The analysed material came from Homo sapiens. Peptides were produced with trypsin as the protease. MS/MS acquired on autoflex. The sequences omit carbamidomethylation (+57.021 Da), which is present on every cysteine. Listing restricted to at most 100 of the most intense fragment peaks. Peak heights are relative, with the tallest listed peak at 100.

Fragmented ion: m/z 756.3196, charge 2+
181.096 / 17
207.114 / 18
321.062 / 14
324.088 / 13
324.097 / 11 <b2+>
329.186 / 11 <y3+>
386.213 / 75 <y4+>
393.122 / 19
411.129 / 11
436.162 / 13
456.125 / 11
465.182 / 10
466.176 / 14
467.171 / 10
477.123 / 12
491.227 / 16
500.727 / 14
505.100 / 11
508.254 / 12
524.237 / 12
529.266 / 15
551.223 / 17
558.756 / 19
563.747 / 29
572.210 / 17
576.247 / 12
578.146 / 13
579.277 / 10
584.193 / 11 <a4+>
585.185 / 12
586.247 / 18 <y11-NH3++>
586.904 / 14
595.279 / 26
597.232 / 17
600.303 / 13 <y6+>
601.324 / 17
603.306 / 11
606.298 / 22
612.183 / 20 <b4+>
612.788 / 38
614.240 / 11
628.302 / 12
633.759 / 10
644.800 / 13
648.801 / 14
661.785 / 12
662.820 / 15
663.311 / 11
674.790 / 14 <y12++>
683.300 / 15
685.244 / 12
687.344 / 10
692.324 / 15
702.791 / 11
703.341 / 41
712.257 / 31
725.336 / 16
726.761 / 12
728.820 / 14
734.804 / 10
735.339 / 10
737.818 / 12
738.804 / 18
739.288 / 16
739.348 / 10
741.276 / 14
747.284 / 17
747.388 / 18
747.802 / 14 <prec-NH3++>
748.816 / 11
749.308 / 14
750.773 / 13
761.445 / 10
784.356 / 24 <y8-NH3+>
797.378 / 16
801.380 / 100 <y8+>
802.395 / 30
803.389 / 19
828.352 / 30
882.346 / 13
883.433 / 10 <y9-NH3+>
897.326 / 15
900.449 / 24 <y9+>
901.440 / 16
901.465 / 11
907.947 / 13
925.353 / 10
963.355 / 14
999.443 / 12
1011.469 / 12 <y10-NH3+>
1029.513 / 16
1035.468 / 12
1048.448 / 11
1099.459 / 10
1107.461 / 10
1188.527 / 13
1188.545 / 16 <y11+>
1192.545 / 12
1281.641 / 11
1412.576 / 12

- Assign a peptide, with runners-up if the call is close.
  * YCCQVSNDVGPGR - 99%

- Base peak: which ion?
  The identity of the m/z 801.380 peak is y8+: the last 8 residues (SNDVGPGR), charge 1+.